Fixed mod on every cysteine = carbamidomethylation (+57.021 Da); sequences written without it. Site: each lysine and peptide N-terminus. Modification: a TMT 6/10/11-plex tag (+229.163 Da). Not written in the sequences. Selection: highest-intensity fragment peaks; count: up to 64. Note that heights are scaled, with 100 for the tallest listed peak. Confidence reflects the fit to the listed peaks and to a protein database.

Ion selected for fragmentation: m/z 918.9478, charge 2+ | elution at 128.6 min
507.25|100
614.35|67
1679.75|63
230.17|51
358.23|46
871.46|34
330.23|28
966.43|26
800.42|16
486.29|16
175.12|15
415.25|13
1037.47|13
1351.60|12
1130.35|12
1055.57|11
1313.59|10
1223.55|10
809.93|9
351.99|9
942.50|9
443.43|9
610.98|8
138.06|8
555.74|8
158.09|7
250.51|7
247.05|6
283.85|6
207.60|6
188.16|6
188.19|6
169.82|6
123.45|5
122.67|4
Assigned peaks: y1 = 175.12; y5 = 507.25; y9 = 966.43; y10 = 1037.47; y11 = 1223.55; y12 = 1351.60; b1 = 358.23; b2 = 415.25; b3 = 486.29; b4 = 614.35; b5 = 800.42; b6 = 871.46; b7 = 942.50; b8 = 1055.57; y1-NH3 = 158.09; a1 = 330.23; cleaved tag = 230.17
First choice: QGAQWAALCDSSSAR - very strong
PTMs: only the fixed ones
Formula: C73[13C]4H122N23[15N]O26S
Theoretical neutral mass: 1835.8787 Da
Precursor mass error: +1.3 ppm
Share of listed intensity explained: 72%
Bond coverage: 10 of 14
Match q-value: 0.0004
Protein match: T-cell surface glycoprotein CD5 (CD5, P06127)
Protein's organism: Homo sapiens
Order not shown by the fragments: C9-D10, S11-A14

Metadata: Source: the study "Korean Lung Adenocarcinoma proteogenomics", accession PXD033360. Source organism: Homo sapiens. Experimental condition: material: lung tissue; clinical group: never-smoker lung adenocarcinoma without EGFR or ALK alteration; extract: tryptic peptides, high-pH reversed-phase fraction, global proteome; fraction: 13. Digestion protease: trypsin. Mass spectrometer: Q Exactive. Fragmentation method: HCD.